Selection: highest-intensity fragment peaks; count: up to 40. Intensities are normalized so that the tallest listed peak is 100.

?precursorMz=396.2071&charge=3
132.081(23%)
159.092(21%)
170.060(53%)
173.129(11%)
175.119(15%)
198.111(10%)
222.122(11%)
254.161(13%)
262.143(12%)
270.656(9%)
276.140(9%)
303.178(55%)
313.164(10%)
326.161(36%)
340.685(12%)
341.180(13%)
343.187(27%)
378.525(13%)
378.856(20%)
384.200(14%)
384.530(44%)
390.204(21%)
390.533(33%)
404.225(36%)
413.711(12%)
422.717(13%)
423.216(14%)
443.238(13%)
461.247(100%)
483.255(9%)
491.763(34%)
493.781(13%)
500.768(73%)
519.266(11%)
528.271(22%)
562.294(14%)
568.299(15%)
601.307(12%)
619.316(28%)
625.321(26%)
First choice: WRPQGTGTGAR
Confidence in the match: 99%
Mods: none | Calculated mass: 1185.6003 Da | Error: -0.7 ppm | Backbone bonds with an ion: 8 of 10 | Stretches of unproven order: P3-Q4, G9-A10
Fragment assignments:
- W immonium, 159.092
- y1, 175.119
- y5-H2O^2+, 222.122
- internal-RP, 254.161
- b4-NH3^2+, 276.140
- y3, 303.178
- b5^2+, 313.164
- b2-NH3, 326.161
- b2, 343.187
- parent-H2O^3+, 390.204
- parent-NH3^3+, 390.533
- y4, 404.225
- y9-H2O^2+, 413.711
- y9^2+, 422.717
- b3-NH3, 423.216
- y5-H2O, 443.238
- y5, 461.247
- y10-H2O^2+, 491.763
- y10^2+, 500.768
- y6, 562.294
- b4, 568.299
- y7-H2O, 601.307
- y7, 619.316
- b5, 625.321

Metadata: The technique used to fragment the peptides was HCD. Origin: chemical peptide synthesis.